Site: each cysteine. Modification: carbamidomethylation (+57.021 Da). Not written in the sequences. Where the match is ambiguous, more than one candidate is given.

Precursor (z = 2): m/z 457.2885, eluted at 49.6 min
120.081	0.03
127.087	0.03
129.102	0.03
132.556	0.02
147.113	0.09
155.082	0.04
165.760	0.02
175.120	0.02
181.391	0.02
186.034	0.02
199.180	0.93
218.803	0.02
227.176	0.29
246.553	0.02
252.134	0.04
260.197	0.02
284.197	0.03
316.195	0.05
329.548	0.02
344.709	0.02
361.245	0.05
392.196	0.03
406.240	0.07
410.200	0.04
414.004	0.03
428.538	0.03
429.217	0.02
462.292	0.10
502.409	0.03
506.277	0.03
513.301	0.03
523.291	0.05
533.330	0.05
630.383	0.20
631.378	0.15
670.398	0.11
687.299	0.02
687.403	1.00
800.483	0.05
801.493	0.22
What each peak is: 147.11 = y1 | 260.20 = y2 | 361.25 = y3 | 462.29 = y4 | 533.33 = y5 | 630.38 = y6 | 687.40 = y7 | 800.48 = y8 | 227.18 = b2 | 284.20 = b3 | 129.10 = y1-H2O | 199.18 = a2 | 127.09 = internal GP-CO | 155.08 = internal GP
Top candidate: LLGPATTLK (confidence 0.99)
Modifications: none
Molecular formula: C42H76N10O12
Calculated monoisotopic mass: 912.5644 Da
Mass error: -2.2 ppm
Intensity explained: 72%
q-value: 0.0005
Source protein: Male fertility factor kl3 (kl-3, A8Y5B7)
Protein positions: 743-751
Organism: Drosophila melanogaster

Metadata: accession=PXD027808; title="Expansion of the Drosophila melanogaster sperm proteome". Sampled organism(s): Drosophila melanogaster. Sample conditions: strain: w1118; material: sperm from seminal vesicles; time: 7 days old; medium: cornmeal medium. Protease for the digest: trypsin. The experiment used Q Exactive as its mass spectrometer.